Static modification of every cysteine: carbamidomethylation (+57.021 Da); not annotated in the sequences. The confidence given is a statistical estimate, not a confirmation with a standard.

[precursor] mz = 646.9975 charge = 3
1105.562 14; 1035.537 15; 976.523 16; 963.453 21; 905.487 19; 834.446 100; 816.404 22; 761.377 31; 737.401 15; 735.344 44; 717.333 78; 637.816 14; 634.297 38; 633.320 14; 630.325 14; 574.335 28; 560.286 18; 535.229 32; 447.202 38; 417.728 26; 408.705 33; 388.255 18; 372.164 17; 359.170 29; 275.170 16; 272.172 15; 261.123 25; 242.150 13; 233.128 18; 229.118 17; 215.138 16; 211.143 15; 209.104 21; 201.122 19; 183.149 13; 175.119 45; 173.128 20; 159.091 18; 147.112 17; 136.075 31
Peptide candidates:
1) HAYYVTVEAAPYWLQK	near certain, 99%
Theoretical neutral mass: 1937.9676 Da
Explained intensity: 81%
Bonds covered: 14 of 15
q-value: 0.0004
Observed mass: 1937.971 Da
Residues whose order the peaks leave open: H1-A2
Marked peaks: [(136.075, "imm(Y)"), (147.112, "y1"), (159.091, "imm(W)"), (173.128, "int(VT-CO)"), (201.122, "int(VT)"), (209.104, "b2"), (229.118, "int(VE)"), (233.128, "int(PY-CO)"), (242.150, "int(LQ)"), (261.123, "int(PY)"), (275.170, "y2"), (359.170, "b6-H2O++"), (372.164, "b3"), (388.255, "y3"), (408.705, "b7-H2O++"), (417.728, "y6++"), (447.202, "int(PYW)"), (535.229, "b4"), (560.286, "int(PYWL)"), (574.335, "y4"), (634.297, "b5"), (717.333, "b6-H2O"), (735.344, "b6"), (737.401, "y5"), (816.404, "b7-H2O"), (834.446, "y6"), (905.487, "y7"), (963.453, "b8"), (976.523, "y8"), (1105.562, "y9")]

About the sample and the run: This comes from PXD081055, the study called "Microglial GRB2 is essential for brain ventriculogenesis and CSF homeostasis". The sample material stems from Mus musculus. Sample conditions: material: whole brain; genotype: microglia-specific Grb2 knockout (Cx3cr1-Cre Grb2 fl/fl); health: hydrocephalus. Proteins were cut into peptides with trypsin. Which instrument and fragmentation? Q Exactive Plus and HCD.